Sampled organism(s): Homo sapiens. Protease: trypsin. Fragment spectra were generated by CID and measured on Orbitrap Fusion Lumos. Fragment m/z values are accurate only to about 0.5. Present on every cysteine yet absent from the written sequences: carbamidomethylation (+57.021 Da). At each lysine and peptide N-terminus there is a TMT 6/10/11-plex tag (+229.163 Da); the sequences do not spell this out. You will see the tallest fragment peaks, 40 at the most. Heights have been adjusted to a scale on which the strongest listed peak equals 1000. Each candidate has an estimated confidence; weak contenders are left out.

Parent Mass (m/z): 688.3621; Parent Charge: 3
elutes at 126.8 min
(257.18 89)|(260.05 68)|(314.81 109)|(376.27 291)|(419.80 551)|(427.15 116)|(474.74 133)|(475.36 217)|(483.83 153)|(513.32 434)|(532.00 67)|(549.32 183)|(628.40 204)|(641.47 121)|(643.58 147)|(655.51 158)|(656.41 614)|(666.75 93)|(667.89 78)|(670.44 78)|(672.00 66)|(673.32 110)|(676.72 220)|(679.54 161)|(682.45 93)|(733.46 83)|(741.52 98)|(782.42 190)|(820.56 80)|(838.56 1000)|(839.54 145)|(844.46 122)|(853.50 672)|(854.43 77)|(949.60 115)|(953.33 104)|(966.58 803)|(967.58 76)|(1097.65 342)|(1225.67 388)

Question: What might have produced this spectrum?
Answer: YMEEAIMQPLDHK (confidence 0.99)

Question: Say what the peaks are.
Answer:
376.27,y1
513.32,y2
257.18,y2^2+
628.40,y3
314.81,y3^2+
741.52,y4
838.56,y5
419.80,y5^2+
966.58,y6
1097.65,y7
641.47,y9^2+
782.42,b4
853.50,b5
1225.67,b8
844.46,b12^2+
820.56,y5-H2O
949.60,y6-NH3
474.74,b6-H2O^2+ or y6-H2O^2+
483.83,y6^2+ or b6^2+
549.32,y7^2+ or b7^2+
682.45,prec-H2O^3+
839.54,y5 isotope
854.43,b5 isotope
967.58,y6 isotope

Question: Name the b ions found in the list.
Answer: b4, b5, b8 and b12.

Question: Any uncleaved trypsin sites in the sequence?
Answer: The peptide contains none.

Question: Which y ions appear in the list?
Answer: y1, y2, y3, y4, y5, y6, y7 and y9.

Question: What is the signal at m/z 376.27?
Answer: m/z 376.27 = y1; the last residue (K), charge 1+.